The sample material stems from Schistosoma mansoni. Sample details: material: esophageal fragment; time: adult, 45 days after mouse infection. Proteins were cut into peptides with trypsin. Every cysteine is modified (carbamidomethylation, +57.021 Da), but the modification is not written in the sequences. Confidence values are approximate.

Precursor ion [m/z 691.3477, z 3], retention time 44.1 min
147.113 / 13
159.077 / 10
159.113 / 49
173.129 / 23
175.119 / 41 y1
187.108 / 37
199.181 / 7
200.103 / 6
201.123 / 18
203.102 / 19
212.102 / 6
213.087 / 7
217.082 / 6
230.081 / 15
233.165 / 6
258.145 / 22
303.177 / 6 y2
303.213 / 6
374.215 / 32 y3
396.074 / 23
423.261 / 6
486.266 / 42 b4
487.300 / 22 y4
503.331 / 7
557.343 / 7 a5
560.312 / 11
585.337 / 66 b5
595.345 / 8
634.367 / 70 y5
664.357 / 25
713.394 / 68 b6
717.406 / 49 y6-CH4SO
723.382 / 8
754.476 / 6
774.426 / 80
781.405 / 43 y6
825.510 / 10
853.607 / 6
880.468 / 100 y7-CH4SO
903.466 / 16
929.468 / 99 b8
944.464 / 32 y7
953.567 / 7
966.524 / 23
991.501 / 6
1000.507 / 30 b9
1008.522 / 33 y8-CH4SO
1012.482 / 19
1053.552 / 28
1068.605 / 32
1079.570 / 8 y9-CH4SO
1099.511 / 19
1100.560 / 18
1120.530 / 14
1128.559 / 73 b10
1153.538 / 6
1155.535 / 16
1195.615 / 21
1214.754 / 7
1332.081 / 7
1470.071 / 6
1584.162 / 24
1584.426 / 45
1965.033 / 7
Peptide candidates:
1. RVTEVQTDAQYM(ox)FLAQR (prob. 99%)
Molecular formula: C89H142N26O29S; Cleavages seen: 12 of 16; Source protein: Spectrin beta chain (A0A3Q0KNV9); Taxon: Schistosoma mansoni; Precursor neutral mass: 2071.021 Da; Residues the ladder does not order: R1-E4, T7-D8